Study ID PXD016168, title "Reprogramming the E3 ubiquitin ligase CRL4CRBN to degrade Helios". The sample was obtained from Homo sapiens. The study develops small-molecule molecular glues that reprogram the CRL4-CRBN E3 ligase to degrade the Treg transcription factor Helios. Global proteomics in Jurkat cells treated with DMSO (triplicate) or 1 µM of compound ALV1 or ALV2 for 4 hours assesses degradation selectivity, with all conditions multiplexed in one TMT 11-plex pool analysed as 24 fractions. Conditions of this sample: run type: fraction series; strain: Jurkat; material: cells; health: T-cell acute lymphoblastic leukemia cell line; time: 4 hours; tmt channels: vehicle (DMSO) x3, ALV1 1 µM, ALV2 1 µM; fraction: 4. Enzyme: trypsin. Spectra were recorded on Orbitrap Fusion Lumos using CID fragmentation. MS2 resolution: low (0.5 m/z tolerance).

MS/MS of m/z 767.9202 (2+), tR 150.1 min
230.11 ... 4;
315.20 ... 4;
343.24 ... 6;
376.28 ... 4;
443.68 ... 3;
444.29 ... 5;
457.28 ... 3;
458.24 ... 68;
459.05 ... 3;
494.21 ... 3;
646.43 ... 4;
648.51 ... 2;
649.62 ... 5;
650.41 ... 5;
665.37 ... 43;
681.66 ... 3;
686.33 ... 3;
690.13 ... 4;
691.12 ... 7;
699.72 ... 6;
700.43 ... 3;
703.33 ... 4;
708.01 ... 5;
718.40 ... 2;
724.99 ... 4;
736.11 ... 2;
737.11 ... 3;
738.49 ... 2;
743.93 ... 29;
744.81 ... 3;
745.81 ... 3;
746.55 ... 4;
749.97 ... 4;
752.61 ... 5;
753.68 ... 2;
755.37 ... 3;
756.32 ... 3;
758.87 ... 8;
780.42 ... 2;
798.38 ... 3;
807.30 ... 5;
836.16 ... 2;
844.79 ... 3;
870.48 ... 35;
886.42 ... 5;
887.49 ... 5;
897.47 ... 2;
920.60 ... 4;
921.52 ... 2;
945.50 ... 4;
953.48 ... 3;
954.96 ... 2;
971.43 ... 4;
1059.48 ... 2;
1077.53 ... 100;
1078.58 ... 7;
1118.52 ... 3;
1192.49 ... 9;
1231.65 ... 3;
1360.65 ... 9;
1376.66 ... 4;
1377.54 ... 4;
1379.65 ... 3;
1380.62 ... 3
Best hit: [TMT6plex]-IDPSLDTFLER
Confidence: high, 99%
Share of listed intensity explained: 62%
Bonds covered: 8 of 10
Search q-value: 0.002
Source protein: Zinc finger protein Rlf (RLF, Q13129)
Order not shown by the fragments: P3-L5
Annotated peaks: 665.37 y5, 780.42 y6, 1077.53 y9, 1192.49 y10, 343.24 b1, 458.24 b2, 755.37 b5, 870.48 b6, 971.43 b7, 1118.52 b8, 1231.65 b9, 1360.65 b10, 1059.48 y9-H2O, 953.48 b7-H2O, 315.20 a1, 758.87 precursor-H2O(2+), 459.05 b2 isotope, 1078.58 y9 isotope